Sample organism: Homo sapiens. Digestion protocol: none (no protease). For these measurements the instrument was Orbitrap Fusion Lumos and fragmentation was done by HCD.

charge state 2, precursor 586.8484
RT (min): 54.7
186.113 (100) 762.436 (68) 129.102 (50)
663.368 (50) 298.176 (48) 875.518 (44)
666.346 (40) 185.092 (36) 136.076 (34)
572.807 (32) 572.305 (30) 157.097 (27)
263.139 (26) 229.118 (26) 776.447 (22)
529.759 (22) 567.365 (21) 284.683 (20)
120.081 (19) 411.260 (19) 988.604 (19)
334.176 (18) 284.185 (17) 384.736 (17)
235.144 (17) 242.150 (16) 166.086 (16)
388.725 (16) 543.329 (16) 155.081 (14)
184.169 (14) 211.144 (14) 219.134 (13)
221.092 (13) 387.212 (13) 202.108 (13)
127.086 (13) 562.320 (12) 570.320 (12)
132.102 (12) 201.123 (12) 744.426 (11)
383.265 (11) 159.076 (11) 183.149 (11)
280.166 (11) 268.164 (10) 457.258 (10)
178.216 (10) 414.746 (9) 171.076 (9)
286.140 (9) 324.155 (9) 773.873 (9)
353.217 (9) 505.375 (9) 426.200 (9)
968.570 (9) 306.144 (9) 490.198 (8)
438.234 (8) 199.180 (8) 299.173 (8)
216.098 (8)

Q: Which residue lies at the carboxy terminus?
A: That is leucine or isoleucine (L/I).

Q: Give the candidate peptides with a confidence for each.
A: SPLLVTKSQSL - firm, 99%

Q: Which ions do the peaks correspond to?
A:
132.102 y1
157.097 a2
185.092 b2
201.123 y2-H2O
219.134 y2
280.166 b3-H2O
298.176 b3
383.265 a4
411.260 b4
543.329 y10 2+
562.320 y5
663.368 y6
744.426 y7-H2O
762.436 y7
875.518 y8
988.604 y9